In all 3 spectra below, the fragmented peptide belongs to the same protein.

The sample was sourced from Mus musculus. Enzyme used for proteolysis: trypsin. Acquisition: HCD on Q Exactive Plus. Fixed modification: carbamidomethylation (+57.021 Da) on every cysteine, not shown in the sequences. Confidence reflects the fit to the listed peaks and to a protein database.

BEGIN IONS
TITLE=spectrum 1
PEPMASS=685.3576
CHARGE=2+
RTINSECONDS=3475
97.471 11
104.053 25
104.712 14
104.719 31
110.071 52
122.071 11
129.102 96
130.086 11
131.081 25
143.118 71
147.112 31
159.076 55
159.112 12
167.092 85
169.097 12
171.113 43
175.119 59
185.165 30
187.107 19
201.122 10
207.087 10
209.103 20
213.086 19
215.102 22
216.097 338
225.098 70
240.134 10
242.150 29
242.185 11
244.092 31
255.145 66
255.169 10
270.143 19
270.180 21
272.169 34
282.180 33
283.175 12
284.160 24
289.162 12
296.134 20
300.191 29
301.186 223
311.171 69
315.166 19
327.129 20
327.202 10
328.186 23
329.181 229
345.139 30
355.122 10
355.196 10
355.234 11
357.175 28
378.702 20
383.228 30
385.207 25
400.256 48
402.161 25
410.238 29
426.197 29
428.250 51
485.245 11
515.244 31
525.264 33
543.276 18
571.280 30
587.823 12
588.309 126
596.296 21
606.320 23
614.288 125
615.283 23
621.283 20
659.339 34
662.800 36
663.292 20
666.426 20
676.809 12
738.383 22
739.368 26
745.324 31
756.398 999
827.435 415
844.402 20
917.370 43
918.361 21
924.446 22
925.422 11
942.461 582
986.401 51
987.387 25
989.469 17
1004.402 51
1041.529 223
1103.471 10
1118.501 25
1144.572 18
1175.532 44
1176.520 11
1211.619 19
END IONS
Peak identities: [(175.119, "y(1)"), (588.309, "y(6)"), (659.339, "y(7)"), (756.398, "y(8)"), (378.702, "y(8)(2+)"), (827.435, "y(9)"), (942.461, "y(10)"), (1041.529, "y(11)"), (606.320, "y(13)(2+)"), (159.076, "b(2)"), (216.097, "b(3)"), (329.181, "b(4)"), (428.250, "b(5)"), (543.276, "b(6)"), (571.280, "y(6)-NH3"), (738.383, "y(8)-H2O"), (739.368, "y(8)-NH3"), (924.446, "y(10)-H2O"), (311.171, "b(4)-H2O"), (410.238, "b(5)-H2O"), (525.264, "b(6)-H2O"), (596.296, "b(7)-H2O"), (131.081, "a(2)"), (301.186, "a(4)"), (400.256, "a(5)"), (143.118, "int. GL-CO"), (169.097, "int. AP"), (171.113, "int. GL"), (187.107, "int. VD-CO"), (215.102, "int. VD"), (240.134, "int. APA"), (242.150, "int. AGL"), (270.180, "int. GLV"), (328.186, "int. LVD"), (385.207, "int. GLVD")]
Candidate: SAGLVDAPAPSAASR
Posterior probability: 0.99

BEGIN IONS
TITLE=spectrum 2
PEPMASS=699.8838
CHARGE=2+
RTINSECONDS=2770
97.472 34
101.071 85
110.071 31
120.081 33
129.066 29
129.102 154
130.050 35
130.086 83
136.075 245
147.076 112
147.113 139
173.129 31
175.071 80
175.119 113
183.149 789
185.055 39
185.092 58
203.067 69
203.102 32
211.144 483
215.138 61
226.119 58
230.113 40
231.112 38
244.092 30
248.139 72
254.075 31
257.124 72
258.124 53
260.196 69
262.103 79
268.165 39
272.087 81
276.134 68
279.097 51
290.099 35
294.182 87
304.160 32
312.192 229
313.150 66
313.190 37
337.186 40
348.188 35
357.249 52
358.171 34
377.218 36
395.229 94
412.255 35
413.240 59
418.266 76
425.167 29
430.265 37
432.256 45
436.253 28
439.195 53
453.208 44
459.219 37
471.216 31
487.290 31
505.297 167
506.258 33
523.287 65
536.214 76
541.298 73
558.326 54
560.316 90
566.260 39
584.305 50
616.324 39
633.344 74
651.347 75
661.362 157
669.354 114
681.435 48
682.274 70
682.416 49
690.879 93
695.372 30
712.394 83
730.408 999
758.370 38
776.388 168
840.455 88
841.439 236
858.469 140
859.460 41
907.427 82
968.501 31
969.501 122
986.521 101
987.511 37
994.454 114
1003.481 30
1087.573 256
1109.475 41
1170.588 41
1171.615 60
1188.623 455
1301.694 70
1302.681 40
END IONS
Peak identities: [(147.113, "y(1)"), (260.196, "y(2)"), (418.266, "y(4)"), (505.297, "y(5)"), (730.408, "y(7)"), (858.469, "y(8)"), (986.521, "y(9)"), (1087.573, "y(10)"), (1188.623, "y(11)"), (1301.694, "y(12)"), (211.144, "b(2)"), (312.192, "b(3)"), (413.240, "b(4)"), (541.298, "b(5)"), (669.354, "b(6)"), (129.102, "y(1)-H2O"), (130.086, "y(1)-NH3"), (487.290, "y(5)-H2O"), (616.324, "y(6)-NH3"), (712.394, "y(7)-H2O"), (840.455, "y(8)-H2O"), (841.439, "y(8)-NH3"), (969.501, "y(9)-NH3"), (294.182, "b(3)-H2O"), (395.229, "b(4)-H2O"), (523.287, "b(5)-H2O"), (183.149, "a(2)"), (690.879, "parent-H2O(2+)"), (185.092, "int. TT-H2O"), (203.102, "int. TT"), (215.138, "int. LT"), (226.119, "int. QP"), (230.113, "int. TQ"), (257.124, "int. QQ"), (313.150, "int. PQS"), (358.171, "int. TQQ"), (459.219, "int. TTQQ"), (471.216, "int. PQSGT"), (584.305, "int. PQSGTL"), (101.071, "Imm-Q")]
Candidate: PLTTQQPQSGTLK
Posterior probability: 0.99

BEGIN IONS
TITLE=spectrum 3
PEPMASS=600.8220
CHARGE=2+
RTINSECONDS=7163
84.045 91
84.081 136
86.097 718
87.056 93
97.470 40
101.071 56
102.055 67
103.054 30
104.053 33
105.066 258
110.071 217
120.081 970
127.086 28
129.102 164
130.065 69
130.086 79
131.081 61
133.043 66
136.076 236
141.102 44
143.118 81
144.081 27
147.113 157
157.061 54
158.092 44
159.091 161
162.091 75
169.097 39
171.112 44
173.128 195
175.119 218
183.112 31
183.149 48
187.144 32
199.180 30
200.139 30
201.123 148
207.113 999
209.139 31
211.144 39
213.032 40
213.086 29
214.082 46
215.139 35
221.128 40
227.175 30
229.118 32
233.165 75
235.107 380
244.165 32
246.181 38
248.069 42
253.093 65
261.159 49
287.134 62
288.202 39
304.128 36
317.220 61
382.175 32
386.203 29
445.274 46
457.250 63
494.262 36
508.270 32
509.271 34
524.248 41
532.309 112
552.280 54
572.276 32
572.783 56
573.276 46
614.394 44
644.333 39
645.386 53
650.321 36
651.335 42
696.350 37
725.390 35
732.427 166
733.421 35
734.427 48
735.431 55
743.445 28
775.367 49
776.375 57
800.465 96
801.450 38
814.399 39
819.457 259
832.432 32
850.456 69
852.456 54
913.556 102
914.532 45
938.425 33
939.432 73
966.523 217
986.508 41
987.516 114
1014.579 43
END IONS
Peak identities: [(147.113, "y(1)"), (246.181, "y(2)"), (317.220, "y(3)"), (445.274, "y(4)"), (532.309, "y(5)"), (645.386, "y(6)"), (732.427, "y(7)"), (819.457, "y(8)"), (966.523, "y(9)"), (235.107, "b(2)"), (382.175, "b(3)"), (129.102, "y(1)-H2O"), (130.086, "y(1)-NH3"), (801.450, "y(8)-H2O"), (938.425, "b(9)-NH3"), (207.113, "a(2)"), (143.118, "int. AV-CO"), (171.112, "int. AV"), (173.128, "int. SL-CO"), (183.112, "int. SL-H2O"), (201.123, "int. SL"), (287.134, "int. SQA"), (386.203, "int. SQAV"), (84.045, "Imm-Q-NH3"), (84.081, "Imm-K-NH3"), (86.097, "Imm-L/I"), (101.071, "Imm-Q"), (120.081, "Imm-F")]
Candidate: SFFSSLSQAVK
Posterior probability: 0.90

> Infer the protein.
Synapsin-2 (Syn2, Q64332).

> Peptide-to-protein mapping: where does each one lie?
SFFSSLSQAVK (83-93), SAGLVDAPAPSAASR (98-112), PLTTQQPQSGTLK (430-442).

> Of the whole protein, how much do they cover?
Residues covered: 39; residues in the protein: 586; coverage: 7%.